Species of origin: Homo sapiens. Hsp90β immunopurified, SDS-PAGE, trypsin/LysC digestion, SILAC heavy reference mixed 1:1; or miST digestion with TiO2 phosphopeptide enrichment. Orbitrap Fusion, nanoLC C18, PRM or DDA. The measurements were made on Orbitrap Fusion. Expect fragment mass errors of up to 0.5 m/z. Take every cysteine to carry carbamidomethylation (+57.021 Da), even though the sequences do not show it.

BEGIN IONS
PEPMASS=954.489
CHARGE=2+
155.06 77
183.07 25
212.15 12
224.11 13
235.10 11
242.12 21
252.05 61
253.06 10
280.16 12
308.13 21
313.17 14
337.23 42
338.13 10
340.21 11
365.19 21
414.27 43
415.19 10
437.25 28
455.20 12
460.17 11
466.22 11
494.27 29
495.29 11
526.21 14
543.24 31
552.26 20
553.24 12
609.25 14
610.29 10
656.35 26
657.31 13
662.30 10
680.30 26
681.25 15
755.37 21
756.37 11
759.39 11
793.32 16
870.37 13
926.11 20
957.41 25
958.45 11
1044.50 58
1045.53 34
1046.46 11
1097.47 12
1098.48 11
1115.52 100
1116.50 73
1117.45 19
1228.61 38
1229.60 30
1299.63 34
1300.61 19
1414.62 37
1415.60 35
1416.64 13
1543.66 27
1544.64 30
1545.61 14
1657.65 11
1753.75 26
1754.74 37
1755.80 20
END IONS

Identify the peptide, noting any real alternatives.
GPPIEDAIASSDVLETASK[+8.0142], probability 99%

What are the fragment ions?
155.06 (y1 or b2), 224.11 (a3 or y2-H2O), 235.10 (b3-NH3), 242.12 (y2), 252.05 (b3), 313.17 (y3), 337.23 (a4), 365.19 (b4), 414.27 (y4), 415.19 (y4+i), 466.22 (a5), 494.27 (b5), 495.29 (b5+i), 526.21 (y5-NH3), 543.24 (y5), 609.25 (b6), 656.35 (y6), 657.31 (y6+i), 662.30 (b7-H2O), 680.30 (b7), 681.25 (b7+i), 755.37 (y7), 756.37 (y7+i), 793.32 (b8), 870.37 (y8), 926.11 (y18^2), 957.41 (y9), 958.45 (y9+i), 1044.50 (y10), 1045.53 (y10+i), 1097.47 (y11-H2O), 1115.52 (y11), 1116.50 (y11+i), 1228.61 (y12), 1229.60 (y12+i), 1299.63 (y13), 1300.61 (y13+i), 1414.62 (y14), 1415.60 (y14+i), 1543.66 (y15), 1544.64 (y15+i), 1753.75 (y17 or b18)